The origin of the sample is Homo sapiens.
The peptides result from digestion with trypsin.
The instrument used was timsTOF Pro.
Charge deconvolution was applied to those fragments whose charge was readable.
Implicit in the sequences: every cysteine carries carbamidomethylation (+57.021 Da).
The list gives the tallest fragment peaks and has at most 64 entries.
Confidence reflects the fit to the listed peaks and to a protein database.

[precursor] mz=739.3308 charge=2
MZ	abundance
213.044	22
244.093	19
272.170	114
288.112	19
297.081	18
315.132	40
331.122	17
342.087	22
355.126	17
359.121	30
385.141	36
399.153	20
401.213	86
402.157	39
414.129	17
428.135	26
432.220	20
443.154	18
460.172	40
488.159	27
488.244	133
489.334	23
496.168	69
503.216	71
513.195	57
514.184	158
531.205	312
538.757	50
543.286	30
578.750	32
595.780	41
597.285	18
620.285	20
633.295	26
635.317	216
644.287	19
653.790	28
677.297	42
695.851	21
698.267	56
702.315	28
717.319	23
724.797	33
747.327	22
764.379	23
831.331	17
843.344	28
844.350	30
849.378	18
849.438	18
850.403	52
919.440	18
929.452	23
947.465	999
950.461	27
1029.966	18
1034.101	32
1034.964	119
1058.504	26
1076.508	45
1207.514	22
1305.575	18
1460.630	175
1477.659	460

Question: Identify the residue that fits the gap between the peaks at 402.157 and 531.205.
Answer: Delta = 129.048; match: glutamate (E) (residue mass 129.043).

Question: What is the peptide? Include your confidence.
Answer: ATDNEPSQFSEPR (almost certain, 99%)

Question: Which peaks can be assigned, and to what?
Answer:
244.093,internal-NE
272.170,y2
331.122,internal-TDN
359.121,internal-DNE
385.141,b4-NH3
401.213,y3
402.157,b4
488.244,y4
513.195,b5-H2O
514.184,b5-NH3
531.205,b5
538.757,y9²⁺
595.780,y10²⁺
635.317,y5
644.287,y11-H2O²⁺
698.267,b7-NH3
843.344,b8
844.350,b8 M+1
850.403,y7
929.452,y8-H2O
947.465,y8
1058.504,y9-H2O
1076.508,y9
1305.575,y11
1477.659,precursor

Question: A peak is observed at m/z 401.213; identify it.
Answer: m/z 401.213 represents y3, namely the last 3 residues (EPR), charge 1+.